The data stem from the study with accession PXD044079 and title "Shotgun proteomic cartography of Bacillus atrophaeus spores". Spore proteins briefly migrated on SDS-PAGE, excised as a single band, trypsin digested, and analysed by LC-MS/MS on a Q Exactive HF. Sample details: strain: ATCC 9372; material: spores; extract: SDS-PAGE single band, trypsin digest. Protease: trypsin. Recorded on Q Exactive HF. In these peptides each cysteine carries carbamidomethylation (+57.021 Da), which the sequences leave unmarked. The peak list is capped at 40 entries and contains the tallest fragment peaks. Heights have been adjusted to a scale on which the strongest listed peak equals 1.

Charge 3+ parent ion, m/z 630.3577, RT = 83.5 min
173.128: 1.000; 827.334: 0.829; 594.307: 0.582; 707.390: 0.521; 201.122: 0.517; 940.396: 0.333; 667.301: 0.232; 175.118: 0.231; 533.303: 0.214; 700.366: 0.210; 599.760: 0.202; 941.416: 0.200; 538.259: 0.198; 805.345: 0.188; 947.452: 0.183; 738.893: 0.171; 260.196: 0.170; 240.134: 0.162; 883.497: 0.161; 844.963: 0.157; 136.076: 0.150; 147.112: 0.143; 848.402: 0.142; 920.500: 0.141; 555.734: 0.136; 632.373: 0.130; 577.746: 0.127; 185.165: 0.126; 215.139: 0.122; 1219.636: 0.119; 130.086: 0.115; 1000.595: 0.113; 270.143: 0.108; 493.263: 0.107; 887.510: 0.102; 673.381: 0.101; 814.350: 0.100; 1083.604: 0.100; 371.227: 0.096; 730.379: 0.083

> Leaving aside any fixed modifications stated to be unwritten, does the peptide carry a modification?
No, none.

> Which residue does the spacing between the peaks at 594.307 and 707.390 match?
The residue mass of leucine or isoleucine (L/I) is 113.084, which matches the gap of 113.083.

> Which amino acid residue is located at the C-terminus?
K, that is, lysine.

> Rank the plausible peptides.
  TVLVKEGIENVITSSTAK [0.99]

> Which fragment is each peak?
147.112 = y1 | 493.263 = y5 | 594.307 = y6 | 707.390 = y7 | 920.500 = y9 | 1219.636 = y12 | 738.893 = y14++ | 844.963 = y16++ | 201.122 = b2 | 1083.604 = b10 | 130.086 = y1-NH3 | 730.379 = y14-NH3++ | 533.303 = b10-H2O++ | 173.128 = a2 | 215.139 = IT internal
Probably co-isolated: LKEMMTNVICEESFR (3+, m/z 629.63): 175.118 = y1 | 371.227 = b3 | 538.259 = y4 | 667.301 = y5 | 827.334 = y6 | 848.402 = b7